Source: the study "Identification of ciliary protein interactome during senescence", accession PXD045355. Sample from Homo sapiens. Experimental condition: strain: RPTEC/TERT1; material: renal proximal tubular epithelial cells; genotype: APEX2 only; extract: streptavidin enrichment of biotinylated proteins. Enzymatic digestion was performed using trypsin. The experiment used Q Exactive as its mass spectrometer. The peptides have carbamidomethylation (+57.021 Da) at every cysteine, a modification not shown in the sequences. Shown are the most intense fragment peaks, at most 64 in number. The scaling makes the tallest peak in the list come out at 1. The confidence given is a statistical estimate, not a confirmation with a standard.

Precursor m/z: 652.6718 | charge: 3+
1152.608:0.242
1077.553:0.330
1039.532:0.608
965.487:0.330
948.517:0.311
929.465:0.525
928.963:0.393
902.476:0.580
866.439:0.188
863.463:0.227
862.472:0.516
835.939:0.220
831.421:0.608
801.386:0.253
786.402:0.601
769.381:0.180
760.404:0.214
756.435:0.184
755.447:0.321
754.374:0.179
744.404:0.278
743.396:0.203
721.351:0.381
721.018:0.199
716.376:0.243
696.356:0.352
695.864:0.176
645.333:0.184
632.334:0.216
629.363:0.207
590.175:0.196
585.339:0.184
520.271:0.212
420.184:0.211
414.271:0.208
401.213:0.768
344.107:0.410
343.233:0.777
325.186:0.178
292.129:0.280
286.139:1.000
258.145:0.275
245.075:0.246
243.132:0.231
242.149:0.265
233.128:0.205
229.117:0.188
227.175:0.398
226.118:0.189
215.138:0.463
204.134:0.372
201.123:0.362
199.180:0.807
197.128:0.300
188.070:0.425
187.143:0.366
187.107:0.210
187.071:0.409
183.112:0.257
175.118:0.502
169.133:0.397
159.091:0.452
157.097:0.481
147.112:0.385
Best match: VGEVYQQLHAAMSQAPVK
Confidence: very high
Competing matches: none
Precursor error: +0.0 ppm
Explained intensity: 36%
Protein's organism: Homo sapiens
Fragment matches:
1152.608:0.242 (y11)
1077.553:0.330 (?)
1039.532:0.608 (y10)
965.487:0.330 (?)
948.517:0.311 (?)
929.465:0.525 (y17^2 13C)
928.963:0.393 (y17^2)
902.476:0.580 (y9)
866.439:0.188 (?)
863.463:0.227 (?)
862.472:0.516 (?)
835.939:0.220 (y15^2)
831.421:0.608 (?)
801.386:0.253 (?)
786.402:0.601 (y14^2)
769.381:0.180 (?)
760.404:0.214 (y7)
756.435:0.184 (?)
755.447:0.321 (?)
754.374:0.179 (?)
744.404:0.278 (?)
743.396:0.203 (?)
721.351:0.381 (?)
721.018:0.199 (?)
716.376:0.243 (?)
696.356:0.352 (y13-NH3^2)
695.864:0.176 (y13-H2O^2)
645.333:0.184 (?)
632.334:0.216 (y12-NH3^2)
629.363:0.207 (y6)
590.175:0.196 (?)
585.339:0.184 (?)
520.271:0.212 (y10^2)
420.184:0.211 (int. YQQ)
414.271:0.208 (y4)
401.213:0.768 (?)
344.107:0.410 (?)
343.233:0.777 (y3)
325.186:0.178 (?)
292.129:0.280 (?)
286.139:1.000 (b3)
258.145:0.275 (a3)
245.075:0.246 (?)
243.132:0.231 (?)
242.149:0.265 (?)
233.128:0.205 (?)
229.117:0.188 (?)
227.175:0.398 (?)
226.118:0.189 (?)
215.138:0.463 (?)
204.134:0.372 (?)
201.123:0.362 (?)
199.180:0.807 (?)
197.128:0.300 (?)
188.070:0.425 (?)
187.143:0.366 (?)
187.107:0.210 (?)
187.071:0.409 (?)
183.112:0.257 (?)
175.118:0.502 (?)
169.133:0.397 (?)
159.091:0.452 (?)
157.097:0.481 (b2)
147.112:0.385 (y1)